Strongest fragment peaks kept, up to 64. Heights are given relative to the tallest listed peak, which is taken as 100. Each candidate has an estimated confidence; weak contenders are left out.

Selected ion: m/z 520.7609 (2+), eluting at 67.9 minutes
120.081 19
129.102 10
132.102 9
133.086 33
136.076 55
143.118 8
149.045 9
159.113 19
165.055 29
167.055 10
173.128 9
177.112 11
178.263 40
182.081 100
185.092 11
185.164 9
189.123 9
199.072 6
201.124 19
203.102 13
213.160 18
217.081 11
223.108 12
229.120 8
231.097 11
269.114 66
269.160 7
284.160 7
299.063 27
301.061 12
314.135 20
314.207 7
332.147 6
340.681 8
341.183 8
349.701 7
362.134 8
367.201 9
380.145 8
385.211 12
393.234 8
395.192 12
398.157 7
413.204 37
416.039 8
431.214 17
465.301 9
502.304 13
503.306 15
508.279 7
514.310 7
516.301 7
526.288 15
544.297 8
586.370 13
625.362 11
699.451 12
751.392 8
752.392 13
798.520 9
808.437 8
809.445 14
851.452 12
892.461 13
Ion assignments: y(1) 182.081, y(2) 269.114, y(3) 398.157, b(2) 231.097, b(3) 332.147, b(4) 431.214, b(5) 544.297, y(3)-H2O 380.145, b(3)-H2O 314.135, b(4)-H2O 413.204, b(5)-H2O 526.288, b(6)-H2O 625.362, a(2) 203.102, a(5) 516.301, internal TVL 314.207, imm Y 136.076
Putative peptide: ETTVLVESY
Estimated confidence: 99%
Mods: none; Chemical formula: C46H73N9O18; Theoretical neutral mass: 1039.5074 Da; Intensity explained: 40%; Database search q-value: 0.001; Neutral mass: 1039.507 Da; Stretches of unproven order: E1-T2

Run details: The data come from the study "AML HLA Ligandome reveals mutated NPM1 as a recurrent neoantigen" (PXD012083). This sample is of Homo sapiens origin. No protease step here; the peptides were measured undigested. The technique used to fragment the peptides was HCD.